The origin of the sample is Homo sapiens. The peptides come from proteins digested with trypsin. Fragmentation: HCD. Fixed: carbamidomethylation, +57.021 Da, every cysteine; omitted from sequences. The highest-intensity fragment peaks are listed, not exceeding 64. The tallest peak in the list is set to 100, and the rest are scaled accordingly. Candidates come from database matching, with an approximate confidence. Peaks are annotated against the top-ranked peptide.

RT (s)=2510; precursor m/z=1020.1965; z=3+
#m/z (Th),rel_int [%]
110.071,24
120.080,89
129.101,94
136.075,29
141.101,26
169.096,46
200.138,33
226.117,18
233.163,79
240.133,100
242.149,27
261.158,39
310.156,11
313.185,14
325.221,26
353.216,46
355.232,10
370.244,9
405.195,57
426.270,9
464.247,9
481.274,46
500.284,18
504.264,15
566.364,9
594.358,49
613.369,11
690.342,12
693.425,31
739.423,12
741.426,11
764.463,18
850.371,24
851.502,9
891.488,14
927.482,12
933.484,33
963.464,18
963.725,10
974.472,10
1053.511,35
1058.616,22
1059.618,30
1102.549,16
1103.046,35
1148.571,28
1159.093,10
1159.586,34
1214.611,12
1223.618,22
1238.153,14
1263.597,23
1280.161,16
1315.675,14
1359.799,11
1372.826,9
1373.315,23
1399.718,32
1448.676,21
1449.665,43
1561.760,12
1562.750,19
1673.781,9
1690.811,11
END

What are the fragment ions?
y3 (405.195) | y4 (504.264) | y5 (690.342) | y6 (850.371) | y7 (963.464) | y9 (1148.571) | y10 (1263.597) | y12 (1449.665) | y13 (1562.750) | y14 (1690.811) | y17++ (974.472) | y19++ (1053.511) | y20++ (1103.046) | y21++ (1159.586) | y22++ (1223.618) | y23++ (1280.161) | y24++ (1315.675) | y26++ (1399.718) | y26+++ (933.484) | b2 (261.158) | b5 (500.284) | b6 (613.369) | b7 (741.426) | y14-NH3 (1673.781) | y22-H2O++ (1214.611) | a2 (233.163) | PA-CO internal (141.101) | PA internal (169.096) | PAA internal (240.133) | LQ internal (242.149) | ALQ internal (313.185) | PAAL internal (353.216) | LQL internal (355.232) | ALQL internal (426.270) | PAALQ internal (481.274) | PAALQL internal (594.358) | immonium F (120.080)

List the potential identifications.
IFPAALQLVASGTVQLGEN(deam)GKICWVKEE (near certain, 99%)